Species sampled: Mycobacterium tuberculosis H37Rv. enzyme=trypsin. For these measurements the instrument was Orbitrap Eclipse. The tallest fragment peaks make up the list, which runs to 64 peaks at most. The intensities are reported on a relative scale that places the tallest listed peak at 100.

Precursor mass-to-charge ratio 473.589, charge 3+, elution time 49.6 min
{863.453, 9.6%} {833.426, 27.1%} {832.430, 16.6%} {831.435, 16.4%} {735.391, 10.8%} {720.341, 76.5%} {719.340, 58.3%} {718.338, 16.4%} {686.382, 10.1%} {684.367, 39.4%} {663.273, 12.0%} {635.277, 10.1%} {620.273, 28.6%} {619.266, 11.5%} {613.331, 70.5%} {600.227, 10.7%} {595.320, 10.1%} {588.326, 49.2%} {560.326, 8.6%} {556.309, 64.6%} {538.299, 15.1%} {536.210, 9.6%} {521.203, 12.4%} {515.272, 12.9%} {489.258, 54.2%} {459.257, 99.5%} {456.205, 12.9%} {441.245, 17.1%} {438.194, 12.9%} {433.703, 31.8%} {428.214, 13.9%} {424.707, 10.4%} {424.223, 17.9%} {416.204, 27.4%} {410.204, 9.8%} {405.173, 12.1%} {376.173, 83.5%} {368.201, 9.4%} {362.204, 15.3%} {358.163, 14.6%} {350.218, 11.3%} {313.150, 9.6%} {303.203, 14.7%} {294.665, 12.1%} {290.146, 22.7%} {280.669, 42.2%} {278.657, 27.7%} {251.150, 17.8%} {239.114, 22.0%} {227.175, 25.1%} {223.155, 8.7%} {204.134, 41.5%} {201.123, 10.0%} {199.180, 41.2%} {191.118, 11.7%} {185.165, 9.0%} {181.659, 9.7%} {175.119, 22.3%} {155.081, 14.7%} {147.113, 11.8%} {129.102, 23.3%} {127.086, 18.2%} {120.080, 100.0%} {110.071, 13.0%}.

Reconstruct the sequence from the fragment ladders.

Converting the precursor at m/z 473.589 (3+) to neutral mass gives 1417.745 Da.

Starting from water plus a proton (19.018), the y series reads from the C-terminus:
y1 147.113: +128.095 = K
y2 204.134: +57.021 = G
y4 362.204: +158.070 = possibly A + S, or G + T
y5 459.257: +97.053 = P
y6 556.309: +97.052 = P
y7 613.331: +57.022 = G
y8 684.367: +71.036 = A
y9 831.435: +147.068 = F
MH+ - last y ion: 587.32 = a gap, left open

From the N-terminus, the b series, with one proton (1.007) as its origin:
b2 239.114: +238.107 = possibly H + T
b3 376.173: +137.059 = H
b4 489.258: +113.085 = L/I
b5 588.326: +99.068 = V
b6 735.391: +147.065 = F
b ion 863.453: +128.062 = possibly Q, or A + G

Combined: [238.107 Da]HLVFAGPP[158.070 Da]GK. These steps give only the mass of each gap. Each L may be isoleucine.

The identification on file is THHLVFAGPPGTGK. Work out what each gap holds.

238.107: TH, 238.107 by calculation
158.070: GT, 158.069 by calculation
The peptide's calculated mass is 1417.747 Da.

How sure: confident
Peak identities:
120.080 → imm. F
459.257 → y5
376.173 → b3
613.331 → y7
556.309 → y6
489.258 → b4
588.326 → b5
204.134 → y2
684.367 → y8
278.657 → y6++
129.102 → y1-H2O
239.114 → b2
127.086 → int. GP-CO
251.150 → int. HL
441.245 → y5-H2O
831.435 → y9
362.204 → y4
538.299 → y6-H2O
155.081 → int. GP
358.163 → b3-H2O
110.071 → imm. H
294.665 → b5++
147.113 → y1
350.218 → int. HLV
735.391 → b6
595.320 → y7-H2O
410.204 → int. PPGTG
863.453 → b8
313.150 → int. PGTG
368.201 → b6++
223.155 → int. HL-CO
560.326 → a5